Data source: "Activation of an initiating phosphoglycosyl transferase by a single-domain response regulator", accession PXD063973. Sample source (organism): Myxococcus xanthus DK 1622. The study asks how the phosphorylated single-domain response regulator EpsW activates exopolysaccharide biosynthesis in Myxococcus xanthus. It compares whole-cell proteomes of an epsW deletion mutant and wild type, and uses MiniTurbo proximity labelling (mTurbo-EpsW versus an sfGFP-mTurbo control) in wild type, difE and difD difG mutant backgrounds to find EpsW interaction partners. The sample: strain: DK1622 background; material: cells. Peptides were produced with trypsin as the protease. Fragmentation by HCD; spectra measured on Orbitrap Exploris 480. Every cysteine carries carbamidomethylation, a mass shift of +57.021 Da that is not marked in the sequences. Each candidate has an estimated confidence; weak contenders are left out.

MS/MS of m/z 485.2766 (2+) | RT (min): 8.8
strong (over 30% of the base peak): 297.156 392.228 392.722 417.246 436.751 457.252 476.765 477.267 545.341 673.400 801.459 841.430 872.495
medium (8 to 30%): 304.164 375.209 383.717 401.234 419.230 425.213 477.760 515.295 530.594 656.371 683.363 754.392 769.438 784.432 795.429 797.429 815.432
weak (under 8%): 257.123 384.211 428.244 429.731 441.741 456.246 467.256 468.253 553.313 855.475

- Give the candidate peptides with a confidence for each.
  PAQQKLER
Posterior probability: 99%

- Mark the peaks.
  257.123,internal-QQ
297.156,b3
304.164,y2
392.228,y6-H2O 2+
392.722,y6-NH3 2+
401.234,y6 2+
417.246,y3
425.213,b4
436.751,y7 2+
476.765,p-NH3 2+
545.341,y4
553.313,b5
656.371,y5-NH3
673.400,y5
784.432,y6-NH3
795.429,b7
801.459,y6
855.475,y7-NH3
872.495,y7

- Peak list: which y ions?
  y2, y3, y4, y5, y6 and y7.

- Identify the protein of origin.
  Uncharacterized protein (MXAN_0742, Q1DEB5), residues 40 to 47.